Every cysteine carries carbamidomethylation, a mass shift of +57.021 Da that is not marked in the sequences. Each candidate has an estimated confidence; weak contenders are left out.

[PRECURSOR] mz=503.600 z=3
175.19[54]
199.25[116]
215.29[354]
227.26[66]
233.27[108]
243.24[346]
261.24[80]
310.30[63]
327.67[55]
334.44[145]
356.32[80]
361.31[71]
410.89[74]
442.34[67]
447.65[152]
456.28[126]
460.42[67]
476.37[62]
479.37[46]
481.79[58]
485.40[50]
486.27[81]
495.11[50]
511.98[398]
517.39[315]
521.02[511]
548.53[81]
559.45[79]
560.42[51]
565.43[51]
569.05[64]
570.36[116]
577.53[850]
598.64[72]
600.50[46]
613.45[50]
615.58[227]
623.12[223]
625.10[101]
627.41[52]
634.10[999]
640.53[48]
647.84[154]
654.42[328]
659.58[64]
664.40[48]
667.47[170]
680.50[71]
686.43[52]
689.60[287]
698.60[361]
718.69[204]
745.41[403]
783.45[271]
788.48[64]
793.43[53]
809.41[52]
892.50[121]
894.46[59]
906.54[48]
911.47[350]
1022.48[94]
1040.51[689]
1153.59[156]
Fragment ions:
y1	175.19
y2	361.31
y3	460.42
y4	517.39
y5	654.42
y6	783.45
y7	911.47
y7^2+	456.28
y8	1040.51
y8^2+	521.02
y9	1153.59
y9^2+	577.53
y10^2+	634.10
y11^2+	698.60
b2	243.24
b3	356.32
y3-H2O	442.34
y7-NH3	894.46
y8-H2O	1022.48
y8-H2O^2+	511.98
y10-H2O^2+	625.10
y11-H2O^2+	689.60
a2	215.29
a5	570.36
Peptide: LEIIEQEHGVWR
Estimated probability: 70%
Alternative assignments: LEILEQEHGVWR, probability 30%
Measured neutral mass: 1507.778 Da

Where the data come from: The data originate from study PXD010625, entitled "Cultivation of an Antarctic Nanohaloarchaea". Sample details: run type: fraction series; organism: Candidatus Nanohaloarchaeum antarcticus with Halorubrum lacusprofundi (enrichment co-culture); material: cells (whole cell protein extract); extract: SDS-PAGE gel slice, in-gel trypsin digest; fraction: gel slice below 52 kDa. Digestion protease: trypsin. The spectra were recorded on Orbitrap Fusion Lumos. Fragment m/z values are accurate only to about 0.5.